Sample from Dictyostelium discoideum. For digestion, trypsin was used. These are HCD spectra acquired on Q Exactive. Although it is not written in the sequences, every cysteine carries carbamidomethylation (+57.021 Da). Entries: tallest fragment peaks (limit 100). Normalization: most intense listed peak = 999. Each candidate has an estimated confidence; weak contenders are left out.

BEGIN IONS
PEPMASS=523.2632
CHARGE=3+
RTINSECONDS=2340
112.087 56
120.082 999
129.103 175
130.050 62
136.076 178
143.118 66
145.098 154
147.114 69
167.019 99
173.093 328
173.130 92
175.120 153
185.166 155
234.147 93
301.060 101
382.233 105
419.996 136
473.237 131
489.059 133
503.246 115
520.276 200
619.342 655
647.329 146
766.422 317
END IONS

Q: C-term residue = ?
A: K, lysine.

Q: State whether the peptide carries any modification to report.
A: None.

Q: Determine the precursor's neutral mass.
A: Computed: 1566.768 Da. Method: (m/z − 1.00728) × 3.

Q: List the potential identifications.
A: TASNVEEAFVNTASK, 99%

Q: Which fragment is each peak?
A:
147.114	y1 +K
234.147	y2 +S
520.276	y5 +NTA
619.342	y6 +V
766.422	y7 +F
173.093	b2 +TA
473.237	b5 +SNV
129.103	y1-H2O
503.246	y5-NH3
145.098	a2
120.082	imm F

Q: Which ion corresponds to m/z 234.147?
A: Ion y2 is the peak at m/z 234.147: the last 2 residues (SK), charge 1+.

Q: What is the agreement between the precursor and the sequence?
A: A theoretical m/z of 523.2581 puts the error at +9.7 ppm.

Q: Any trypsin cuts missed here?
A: Count: 0.

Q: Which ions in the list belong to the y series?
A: y1, y2, y5, y6 and y7.